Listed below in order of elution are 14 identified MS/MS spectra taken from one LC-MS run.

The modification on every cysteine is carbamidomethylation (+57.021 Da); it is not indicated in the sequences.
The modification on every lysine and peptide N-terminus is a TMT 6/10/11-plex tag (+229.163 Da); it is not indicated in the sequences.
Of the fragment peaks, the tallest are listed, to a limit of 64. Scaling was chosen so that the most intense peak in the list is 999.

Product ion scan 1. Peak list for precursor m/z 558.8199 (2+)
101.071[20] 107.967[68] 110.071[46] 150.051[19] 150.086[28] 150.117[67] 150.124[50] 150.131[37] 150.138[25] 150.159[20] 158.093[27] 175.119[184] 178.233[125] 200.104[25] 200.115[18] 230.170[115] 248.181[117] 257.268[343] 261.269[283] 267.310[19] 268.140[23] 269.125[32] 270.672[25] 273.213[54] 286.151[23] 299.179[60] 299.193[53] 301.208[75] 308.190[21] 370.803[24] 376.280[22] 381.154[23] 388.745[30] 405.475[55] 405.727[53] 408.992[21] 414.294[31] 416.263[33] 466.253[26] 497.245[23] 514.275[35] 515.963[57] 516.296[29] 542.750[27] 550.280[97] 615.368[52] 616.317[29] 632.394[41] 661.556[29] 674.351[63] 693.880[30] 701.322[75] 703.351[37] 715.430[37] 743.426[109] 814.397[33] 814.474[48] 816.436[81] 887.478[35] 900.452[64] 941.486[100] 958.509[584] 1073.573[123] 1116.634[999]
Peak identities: 175.119 = y1 | 616.317 = y6 | 703.351 = y7 | 816.436 = y8 | 301.208 = b1 | 414.294 = b2 | 615.368 = b5 | 743.426 = b6 | 814.474 = b7 | 158.093 = y1-17 | 286.151 = y2-17 | 273.213 = a1 | 715.430 = a6 | 1116.634 = parent | 101.071 = immonium Q | 230.170 = intact tag
Putative peptide: ALSGGQAQR 90%
Chemical formula: C43[13C]4H82N15[15N]O15
Measured neutral mass: 1115.625 Da

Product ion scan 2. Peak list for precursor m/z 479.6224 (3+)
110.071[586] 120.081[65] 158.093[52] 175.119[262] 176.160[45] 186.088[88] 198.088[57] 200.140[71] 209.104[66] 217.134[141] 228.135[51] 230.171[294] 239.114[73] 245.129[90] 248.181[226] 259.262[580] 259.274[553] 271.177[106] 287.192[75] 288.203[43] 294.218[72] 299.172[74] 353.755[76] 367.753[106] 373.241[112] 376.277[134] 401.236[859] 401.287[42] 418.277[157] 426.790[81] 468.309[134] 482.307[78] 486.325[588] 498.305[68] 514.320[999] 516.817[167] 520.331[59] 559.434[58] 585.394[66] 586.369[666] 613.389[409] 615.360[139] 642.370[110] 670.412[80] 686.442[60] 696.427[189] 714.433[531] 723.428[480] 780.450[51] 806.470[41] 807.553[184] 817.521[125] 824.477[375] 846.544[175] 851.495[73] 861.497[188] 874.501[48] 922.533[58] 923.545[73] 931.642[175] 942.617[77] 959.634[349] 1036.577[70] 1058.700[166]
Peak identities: 175.119 = y1 | 288.203 = y2 | 401.287 = y3 | 586.369 = y5 | 723.428 = y6 | 824.477 = y7 | 923.545 = y8 | 287.192 = b1 | 401.236 = b2 | 514.320 = b3 | 613.389 = b4 | 714.433 = b5 | 851.495 = b6 | 922.533 = b7 | 1036.577 = b8 | 158.093 = y1-17 | 271.177 = y2-17 | 498.305 = y4-17 | 806.470 = y7-18 | 696.427 = b5-18 | 373.241 = a2 | 486.325 = a3 | 585.394 = a4 | 686.442 = a5 | 186.088 = internal-AN | 200.140 = internal-NI-28 | 209.104 = internal-HA | 228.135 = internal-NI | 239.114 = internal-TH | 299.172 = internal-ANI | 110.071 = immonium H | 230.171 = intact tag
Putative peptide: GNIVTHANILR 99%
Chemical formula: C60[13C]4H110N19[15N]O17
Measured neutral mass: 1435.845 Da

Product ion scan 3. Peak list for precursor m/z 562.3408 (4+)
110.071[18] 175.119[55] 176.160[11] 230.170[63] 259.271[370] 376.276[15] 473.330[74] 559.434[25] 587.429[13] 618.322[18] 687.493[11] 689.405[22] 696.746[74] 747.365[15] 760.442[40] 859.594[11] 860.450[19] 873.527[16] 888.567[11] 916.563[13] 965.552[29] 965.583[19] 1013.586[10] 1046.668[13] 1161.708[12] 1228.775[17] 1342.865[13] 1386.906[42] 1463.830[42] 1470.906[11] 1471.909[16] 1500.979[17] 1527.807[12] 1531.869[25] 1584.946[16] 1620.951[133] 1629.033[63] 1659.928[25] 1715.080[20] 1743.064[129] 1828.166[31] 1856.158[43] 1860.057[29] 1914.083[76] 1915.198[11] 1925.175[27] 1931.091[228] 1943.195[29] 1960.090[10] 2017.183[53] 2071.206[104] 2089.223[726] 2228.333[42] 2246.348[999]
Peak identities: 175.119 = y1 | 618.322 = y5 | 747.365 = y6 | 860.450 = y7 | 1531.869 = y12 | 1659.928 = y13 | 587.429 = b1 | 916.563 = b5 | 1386.906 = b7 | 1629.033 = b9 | 1743.064 = b10 | 1856.158 = b11 | 1943.195 = b12 | 1925.175 = b12-18 | 559.434 = a1 | 687.493 = a2 | 888.567 = a5 | 1715.080 = a10 | 1828.166 = a11 | 1915.198 = a12 | 2246.348 = parent | 230.170 = intact tag
Putative peptide: KQGGSLKLENLSER 90%
Chemical formula: C89[13C]12H175N24[15N]3O29
Measured neutral mass: 2245.334 Da

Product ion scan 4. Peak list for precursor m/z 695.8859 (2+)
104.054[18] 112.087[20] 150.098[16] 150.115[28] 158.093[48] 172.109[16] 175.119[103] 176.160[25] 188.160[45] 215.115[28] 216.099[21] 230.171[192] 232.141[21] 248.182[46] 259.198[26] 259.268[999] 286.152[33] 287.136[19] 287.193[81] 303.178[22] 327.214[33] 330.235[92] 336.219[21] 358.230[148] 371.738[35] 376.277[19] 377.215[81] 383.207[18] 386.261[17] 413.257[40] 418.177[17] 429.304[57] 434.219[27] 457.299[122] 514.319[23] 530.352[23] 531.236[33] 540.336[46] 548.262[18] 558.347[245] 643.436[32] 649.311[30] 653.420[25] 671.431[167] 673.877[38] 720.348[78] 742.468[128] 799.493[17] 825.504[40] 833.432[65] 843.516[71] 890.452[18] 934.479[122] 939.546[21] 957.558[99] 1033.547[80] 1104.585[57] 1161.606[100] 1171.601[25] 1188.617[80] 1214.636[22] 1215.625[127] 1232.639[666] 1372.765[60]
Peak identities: 175.119 = y1 | 232.141 = y2 | 303.178 = y3 | 434.219 = y4 | 548.262 = y5 | 649.311 = y6 | 720.348 = y7 | 833.432 = y8 | 934.479 = y9 | 1033.547 = y10 | 1104.585 = y11 | 287.193 = b1 | 358.230 = b2 | 457.299 = b3 | 558.347 = b4 | 671.431 = b5 | 742.468 = b6 | 843.516 = b7 | 957.558 = b8 | 158.093 = y1-17 | 215.115 = y2-17 | 286.152 = y3-17 | 531.236 = y5-17 | 540.336 = b4-18 | 653.420 = b5-18 | 825.504 = b7-18 | 939.546 = b8-18 | 259.198 = a1 | 330.235 = a2 | 429.304 = a3 | 530.352 = a4 | 643.436 = a5 | 216.099 = internal-TN | 287.136 = internal-ATN | 418.177 = internal-ATNM | 104.054 = immonium M | 112.087 = immonium R-17 | 230.171 = intact tag
Putative peptide: GAVTIATNMAGR 99%
Chemical formula: C55[13C]4H104N17[15N]O18S
Measured neutral mass: 1389.757 Da

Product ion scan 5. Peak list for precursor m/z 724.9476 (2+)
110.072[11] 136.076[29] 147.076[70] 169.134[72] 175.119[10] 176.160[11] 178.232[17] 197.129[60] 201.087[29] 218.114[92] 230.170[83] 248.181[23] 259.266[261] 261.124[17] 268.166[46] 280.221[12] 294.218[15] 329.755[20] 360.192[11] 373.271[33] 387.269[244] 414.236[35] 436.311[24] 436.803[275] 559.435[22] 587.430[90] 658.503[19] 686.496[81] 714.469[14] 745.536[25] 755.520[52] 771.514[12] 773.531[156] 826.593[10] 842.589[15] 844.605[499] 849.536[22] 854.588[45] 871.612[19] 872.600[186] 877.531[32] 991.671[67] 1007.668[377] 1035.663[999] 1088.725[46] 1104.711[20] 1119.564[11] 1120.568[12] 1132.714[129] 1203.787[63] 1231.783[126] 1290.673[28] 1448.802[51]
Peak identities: 147.076 = y1 | 218.114 = y2 | 414.236 = y4 | 587.430 = b1 | 686.496 = b2 | 773.531 = b3 | 872.600 = b4 | 436.803 = b4^2+ | 1035.663 = b5 | 1132.714 = b6 | 1231.783 = b7 | 201.087 = y2-17 | 755.520 = b3-18 | 854.588 = b4-18 | 559.435 = a1 | 658.503 = a2 | 745.536 = a3 | 844.605 = a4 | 1007.668 = a5 | 1203.787 = a7 | 169.134 = internal-PV-28 | 197.129 = internal-PV | 261.124 = internal-YP | 268.166 = internal-PVA | 360.192 = internal-VYP | 136.076 = immonium Y | 230.170 = intact tag
Putative peptide: KVSVYPVAQ 99%
Chemical formula: C62[13C]8H115N13[15N]2O17
Measured neutral mass: 1447.881 Da

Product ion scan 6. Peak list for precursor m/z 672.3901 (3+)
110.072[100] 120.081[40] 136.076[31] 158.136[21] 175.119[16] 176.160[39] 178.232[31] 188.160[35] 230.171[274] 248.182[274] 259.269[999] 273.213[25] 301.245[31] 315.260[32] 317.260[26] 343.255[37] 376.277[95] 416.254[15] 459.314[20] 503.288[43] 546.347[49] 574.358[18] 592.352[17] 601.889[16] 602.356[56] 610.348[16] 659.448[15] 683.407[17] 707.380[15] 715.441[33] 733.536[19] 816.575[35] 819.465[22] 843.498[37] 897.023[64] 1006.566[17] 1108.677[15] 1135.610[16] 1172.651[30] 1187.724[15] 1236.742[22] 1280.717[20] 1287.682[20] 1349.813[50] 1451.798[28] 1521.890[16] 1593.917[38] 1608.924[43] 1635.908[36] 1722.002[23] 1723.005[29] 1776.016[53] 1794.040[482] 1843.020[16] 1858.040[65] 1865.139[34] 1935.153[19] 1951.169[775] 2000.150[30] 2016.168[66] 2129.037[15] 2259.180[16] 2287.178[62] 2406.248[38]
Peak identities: 376.277 = y1 | 733.536 = y2 | 343.255 = b1 | 503.288 = b2 | 602.356 = b3 | 715.441 = b4 | 843.498 = b5 | 1006.566 = b6 | 1135.610 = b7 | 816.575 = y3-64 | 1108.677 = y5-64 | 1236.742 = y6-64 | 1608.924 = y9-64 | 315.260 = a1 | 574.358 = a3 | 136.076 = immonium Y | 230.171 = intact tag
Putative peptide: ICVIQYEM(ox)KK 90%
Chemical formula: C82[13C]12H158N17[15N]3O23S2
Measured neutral mass: 2014.148 Da

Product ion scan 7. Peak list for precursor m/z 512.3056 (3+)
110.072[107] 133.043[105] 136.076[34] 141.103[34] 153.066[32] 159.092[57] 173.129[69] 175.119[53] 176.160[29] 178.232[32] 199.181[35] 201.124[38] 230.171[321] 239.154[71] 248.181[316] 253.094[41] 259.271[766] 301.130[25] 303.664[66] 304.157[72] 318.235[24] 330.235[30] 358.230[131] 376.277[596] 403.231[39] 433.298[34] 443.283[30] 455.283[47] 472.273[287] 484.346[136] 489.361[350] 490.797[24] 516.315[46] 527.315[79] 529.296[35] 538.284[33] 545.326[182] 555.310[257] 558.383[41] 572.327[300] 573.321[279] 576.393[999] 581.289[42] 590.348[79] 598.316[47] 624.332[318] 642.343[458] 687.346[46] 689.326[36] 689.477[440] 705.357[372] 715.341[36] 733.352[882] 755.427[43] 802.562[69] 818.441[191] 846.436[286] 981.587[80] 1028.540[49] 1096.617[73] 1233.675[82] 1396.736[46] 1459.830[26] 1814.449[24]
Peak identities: 376.277 = y1 | 489.361 = y2 | 576.393 = y3 | 689.477 = y4 | 802.562 = y5 | 358.230 = b2 | 472.273 = b3 | 573.321 = b4 | 733.352 = b5 | 846.436 = b6 | 558.383 = y3-18 | 555.310 = b4-18 | 715.341 = b5-18 | 1028.540 = b8-18 | 330.235 = a2 | 545.326 = a4 | 705.357 = a5 | 818.441 = a6 | 173.129 = internal-IS-28 | 201.124 = internal-IS | 133.043 = immonium C(cam) | 230.171 = intact tag
Putative peptide: GANTCIISLK 99%
Chemical formula: C61[13C]8H121N15[15N]2O19S
Measured neutral mass: 1533.895 Da

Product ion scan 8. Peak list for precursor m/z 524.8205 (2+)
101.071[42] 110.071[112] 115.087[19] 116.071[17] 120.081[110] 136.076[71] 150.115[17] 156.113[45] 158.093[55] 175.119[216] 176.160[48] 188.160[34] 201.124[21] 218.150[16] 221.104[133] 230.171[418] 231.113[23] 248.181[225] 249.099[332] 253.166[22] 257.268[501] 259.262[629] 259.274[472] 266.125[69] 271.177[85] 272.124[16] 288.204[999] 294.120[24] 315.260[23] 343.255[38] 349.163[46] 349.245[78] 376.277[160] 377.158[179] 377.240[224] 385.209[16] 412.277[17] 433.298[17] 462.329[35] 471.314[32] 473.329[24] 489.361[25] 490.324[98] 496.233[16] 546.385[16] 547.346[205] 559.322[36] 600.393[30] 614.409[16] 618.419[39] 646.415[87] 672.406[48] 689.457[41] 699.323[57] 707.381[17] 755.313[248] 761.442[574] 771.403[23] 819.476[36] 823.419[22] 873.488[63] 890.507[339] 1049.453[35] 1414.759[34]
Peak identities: 175.119 = y1 | 288.204 = y2 | 559.322 = y5 | 672.406 = y6 | 377.240 = b1 | 490.324 = b2 | 547.346 = b3 | 646.415 = b4 | 761.442 = b5 | 158.093 = y1-17 | 271.177 = y2-17 | 349.245 = a1 | 462.329 = a2 | 618.419 = a4 | 272.124 = internal-GVD | 385.209 = internal-IGVD | 120.081 = immonium F | 230.171 = intact tag
Putative peptide: FIGVDLR 99%
Chemical formula: C46[13C]4H82N11[15N]O12
Measured neutral mass: 1047.626 Da

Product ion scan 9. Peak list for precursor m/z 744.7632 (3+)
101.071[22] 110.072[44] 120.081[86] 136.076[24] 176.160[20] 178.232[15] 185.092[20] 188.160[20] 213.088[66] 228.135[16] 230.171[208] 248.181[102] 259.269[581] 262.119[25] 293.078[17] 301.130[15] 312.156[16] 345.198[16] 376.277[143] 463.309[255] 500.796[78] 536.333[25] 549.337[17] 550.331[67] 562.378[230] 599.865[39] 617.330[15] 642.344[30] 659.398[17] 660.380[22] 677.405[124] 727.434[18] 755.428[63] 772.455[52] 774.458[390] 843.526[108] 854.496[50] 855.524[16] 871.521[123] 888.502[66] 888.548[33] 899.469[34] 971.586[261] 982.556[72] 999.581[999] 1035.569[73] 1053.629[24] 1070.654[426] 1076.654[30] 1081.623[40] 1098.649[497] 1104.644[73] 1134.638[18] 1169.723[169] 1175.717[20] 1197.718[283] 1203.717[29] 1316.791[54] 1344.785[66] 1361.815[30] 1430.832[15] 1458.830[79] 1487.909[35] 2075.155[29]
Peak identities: 376.277 = y1 | 463.309 = y2 | 562.378 = y3 | 677.405 = y4 | 774.458 = y5 | 888.502 = y6 | 1035.569 = y7 | 1134.638 = y8 | 345.198 = b1 | 772.455 = b5 | 871.521 = b6 | 999.581 = b7 | 1098.649 = b8 | 1197.718 = b9 | 1344.785 = b10 | 1458.830 = b11 | 659.398 = y4-18 | 660.380 = y4-17 | 642.344 = b4-17 | 755.428 = b5-17 | 854.496 = b6-17 | 982.556 = b7-17 | 1081.623 = b8-17 | 843.526 = a6 | 971.586 = a7 | 1070.654 = a8 | 1169.723 = a9 | 1316.791 = a10 | 1430.832 = a11 | 185.092 = internal-PD-28 | 213.088 = internal-PD | 228.135 = internal-VQ | 262.119 = internal-FN | 312.156 = internal-PDV | 101.071 = immonium Q | 120.081 = immonium F | 230.171 = intact tag
Putative peptide: DRTGIVQVVFNPDVSK 99%
Chemical formula: C94[13C]8H168N24[15N]2O29
Measured neutral mass: 2231.268 Da

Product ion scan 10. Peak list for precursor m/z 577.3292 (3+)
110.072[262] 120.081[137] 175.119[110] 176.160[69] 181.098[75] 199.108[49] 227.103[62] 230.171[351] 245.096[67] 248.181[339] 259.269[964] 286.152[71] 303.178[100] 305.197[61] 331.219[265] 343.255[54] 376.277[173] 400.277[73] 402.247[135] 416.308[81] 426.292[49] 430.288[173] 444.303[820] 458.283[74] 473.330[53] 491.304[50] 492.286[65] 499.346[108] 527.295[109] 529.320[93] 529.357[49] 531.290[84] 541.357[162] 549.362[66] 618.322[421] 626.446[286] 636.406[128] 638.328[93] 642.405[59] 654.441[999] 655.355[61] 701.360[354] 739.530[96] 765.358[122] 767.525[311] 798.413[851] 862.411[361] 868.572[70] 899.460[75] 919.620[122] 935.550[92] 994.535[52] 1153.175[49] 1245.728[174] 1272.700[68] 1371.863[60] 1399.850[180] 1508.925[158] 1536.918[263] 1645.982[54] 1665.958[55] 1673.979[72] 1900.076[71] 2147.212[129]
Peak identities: 175.119 = y1 | 303.178 = y3 | 402.247 = y4 | 531.290 = y5 | 618.322 = y6 | 765.358 = y7 | 862.411 = y8 | 331.219 = b1 | 444.303 = b2 | 541.357 = b3 | 654.441 = b4 | 767.525 = b5 | 868.572 = b6 | 286.152 = y3-17 | 701.360 = y7-64 | 798.413 = y8-64 | 899.460 = y9-64 | 426.292 = b2-18 | 416.308 = a2 | 626.446 = a4 | 739.530 = a5 | 230.171 = intact tag
Putative peptide: TLPLLTPM(ox)SEVAGR 99%
Chemical formula: C73[13C]4H133N18[15N]O23S
Measured neutral mass: 1728.966 Da

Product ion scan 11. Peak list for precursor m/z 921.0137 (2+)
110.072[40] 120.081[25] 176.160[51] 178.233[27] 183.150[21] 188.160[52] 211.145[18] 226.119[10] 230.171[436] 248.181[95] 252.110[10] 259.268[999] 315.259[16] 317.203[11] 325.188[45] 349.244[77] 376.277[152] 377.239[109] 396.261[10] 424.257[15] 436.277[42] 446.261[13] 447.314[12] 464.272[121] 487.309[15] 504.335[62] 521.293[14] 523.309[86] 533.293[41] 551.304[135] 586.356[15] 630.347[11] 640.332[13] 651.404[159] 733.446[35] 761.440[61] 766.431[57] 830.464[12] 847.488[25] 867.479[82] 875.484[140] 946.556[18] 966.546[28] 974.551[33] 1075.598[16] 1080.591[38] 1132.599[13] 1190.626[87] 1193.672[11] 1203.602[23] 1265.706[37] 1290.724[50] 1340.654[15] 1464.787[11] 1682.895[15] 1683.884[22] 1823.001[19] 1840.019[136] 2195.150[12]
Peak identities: 376.277 = y1 | 504.335 = y2 | 651.404 = y3 | 766.431 = y4 | 867.479 = y5 | 966.546 = y6 | 1080.591 = y7 | 1193.672 = y8 | 1290.724 = y9 | 1464.787 = y11 | 377.239 = b1 | 464.272 = b2 | 551.304 = b3 | 761.440 = b5 | 875.484 = b6 | 974.551 = b7 | 1075.598 = b8 | 1190.626 = b9 | 487.309 = y2-17 | 446.261 = b2-18 | 533.293 = b3-18 | 630.347 = b4-18 | 349.244 = a1 | 436.277 = a2 | 523.309 = a3 | 733.446 = a5 | 847.488 = a6 | 946.556 = a7 | 183.150 = internal-PL-28 | 211.145 = internal-PL | 325.188 = internal-PLN | 424.257 = internal-PLNV | 640.332 = internal-PLNVTD | 120.081 = immonium F | 230.171 = intact tag
Putative peptide: FSSPLNVTDFQK 99%
Chemical formula: C79[13C]8H135N17[15N]2O24
Measured neutral mass: 1840.013 Da

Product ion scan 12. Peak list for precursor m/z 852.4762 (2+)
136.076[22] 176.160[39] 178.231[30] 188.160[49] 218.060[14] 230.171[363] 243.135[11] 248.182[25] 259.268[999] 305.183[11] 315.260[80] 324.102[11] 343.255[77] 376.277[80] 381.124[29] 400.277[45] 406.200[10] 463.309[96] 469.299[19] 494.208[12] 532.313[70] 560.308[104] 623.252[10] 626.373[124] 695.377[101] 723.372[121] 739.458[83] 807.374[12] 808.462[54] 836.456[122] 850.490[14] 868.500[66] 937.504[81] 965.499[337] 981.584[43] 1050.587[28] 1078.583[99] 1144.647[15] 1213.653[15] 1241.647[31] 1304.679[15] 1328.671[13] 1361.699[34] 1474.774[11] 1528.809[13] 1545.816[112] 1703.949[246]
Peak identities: 376.277 = y1 | 463.309 = y2 | 626.373 = y3 | 739.458 = y4 | 868.500 = y5 | 981.584 = y6 | 1144.647 = y7 | 1304.679 = y8 | 1361.699 = y9 | 343.255 = b1 | 400.277 = b2 | 560.308 = b3 | 723.372 = b4 | 836.456 = b5 | 965.499 = b6 | 1078.583 = b7 | 1241.647 = b8 | 1328.671 = b9 | 850.490 = y5-18 | 315.260 = a1 | 532.313 = a3 | 695.377 = a4 | 808.462 = a5 | 937.504 = a6 | 1050.587 = a7 | 1213.653 = a8 | 1703.949 = parent | 218.060 = internal-GC | 243.135 = internal-LE | 324.102 = internal-CY | 381.124 = internal-GCY | 406.200 = internal-YLE | 494.208 = internal-GCYL | 136.076 = immonium Y | 230.171 = intact tag
Putative peptide: LGCYLEIYSK 99%
Chemical formula: C73[13C]8H128N14[15N]2O21S
Measured neutral mass: 1702.938 Da

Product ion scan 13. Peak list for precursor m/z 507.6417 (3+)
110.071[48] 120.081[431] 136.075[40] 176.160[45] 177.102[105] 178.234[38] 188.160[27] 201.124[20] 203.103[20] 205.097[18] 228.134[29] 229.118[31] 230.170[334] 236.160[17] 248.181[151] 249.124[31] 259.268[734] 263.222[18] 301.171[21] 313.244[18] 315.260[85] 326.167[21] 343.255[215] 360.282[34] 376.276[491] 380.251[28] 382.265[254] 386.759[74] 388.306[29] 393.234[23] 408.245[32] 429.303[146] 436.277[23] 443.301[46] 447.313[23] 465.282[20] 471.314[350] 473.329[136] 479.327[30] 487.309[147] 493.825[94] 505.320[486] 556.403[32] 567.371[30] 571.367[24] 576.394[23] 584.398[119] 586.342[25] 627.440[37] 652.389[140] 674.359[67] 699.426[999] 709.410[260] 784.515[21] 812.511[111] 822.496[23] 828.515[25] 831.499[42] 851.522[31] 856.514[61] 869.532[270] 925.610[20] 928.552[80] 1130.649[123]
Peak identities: 376.276 = y1 | 505.320 = y2 | 652.389 = y3 | 709.410 = y4 | 822.496 = y5 | 343.255 = b1 | 471.314 = b2 | 584.398 = b3 | 699.426 = b4 | 812.511 = b5 | 869.532 = b6 | 487.309 = y2-18 | 567.371 = b3-17 | 851.522 = b6-18 | 315.260 = a1 | 556.403 = a3 | 784.515 = a5 | 177.102 = internal-GF-28 | 201.124 = internal-LD-28 | 205.097 = internal-GF | 229.118 = internal-LD | 120.081 = immonium F | 230.170 = intact tag
Putative peptide: LQLDLGFEK 99%
Chemical formula: C65[13C]8H119N13[15N]2O19
Measured neutral mass: 1519.903 Da

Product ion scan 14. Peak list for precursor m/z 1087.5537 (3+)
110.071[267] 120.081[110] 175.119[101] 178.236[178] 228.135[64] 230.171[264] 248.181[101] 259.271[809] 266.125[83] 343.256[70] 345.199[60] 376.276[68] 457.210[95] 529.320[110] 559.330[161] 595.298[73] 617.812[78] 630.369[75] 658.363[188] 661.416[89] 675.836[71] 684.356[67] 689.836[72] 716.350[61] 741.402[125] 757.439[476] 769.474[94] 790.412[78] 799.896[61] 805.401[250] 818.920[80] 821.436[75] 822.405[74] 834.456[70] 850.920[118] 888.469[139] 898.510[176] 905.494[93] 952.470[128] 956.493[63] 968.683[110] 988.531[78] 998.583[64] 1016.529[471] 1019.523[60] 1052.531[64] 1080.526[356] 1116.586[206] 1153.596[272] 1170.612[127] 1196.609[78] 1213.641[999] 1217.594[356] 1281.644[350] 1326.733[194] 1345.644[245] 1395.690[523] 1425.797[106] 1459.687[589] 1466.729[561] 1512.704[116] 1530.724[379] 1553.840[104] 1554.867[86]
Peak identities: 175.119 = y1 | 821.436 = y6 | 343.256 = b1 | 529.320 = b3 | 658.363 = b4 | 805.401 = b5 | 952.470 = b6 | 1080.526 = b7 | 1217.594 = b8 | 1345.644 = b9 | 1459.687 = b10 | 1530.724 = b11 | 822.405 = b12^2+ | 850.920 = b13^2+ | 757.439 = y6-64 | 1116.586 = y9-64 | 1213.641 = y10-64 | 1326.733 = y11-64 | 1425.797 = y12-64 | 741.402 = b5-64 | 888.469 = b6-64 | 1016.529 = b7-64 | 1281.644 = b9-64 | 1395.690 = b10-64 | 1466.729 = b11-64 | 1512.704 = b11-18 | 630.369 = a4 | 1052.531 = a7 | 228.135 = internal-GAV | 457.210 = internal-PPFD | 110.071 = immonium H | 120.081 = immonium F | 230.171 = intact tag
Putative peptide: LGEEM(ox)FQHQNAIGAVLPPFDSWLLM(ox)R 99%
Chemical formula: C145[13C]4H227N36[15N]O41S2
Measured neutral mass: 3259.639 Da

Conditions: In terms of species, the sample is from Bacillus subtilis PY79. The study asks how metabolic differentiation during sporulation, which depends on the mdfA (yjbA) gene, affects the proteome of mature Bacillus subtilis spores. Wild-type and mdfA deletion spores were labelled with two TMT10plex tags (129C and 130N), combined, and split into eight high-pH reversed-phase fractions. Spores lysed in 8 M urea, reduced with TCEP, alkylated with chloroacetamide, digested with LysC and trypsin, C18 desalted, TMT10plex labelled, high-pH reversed-phase fractionated into 8 fractions; nano-UPLC C18 with Orbitrap Fusion Lumos HCD data-dependent acquisition. The sample: strain: PY79; material: mature spores; extract: high pH reversed-phase peptide fraction; fraction: 6. The digest was prepared with trypsin.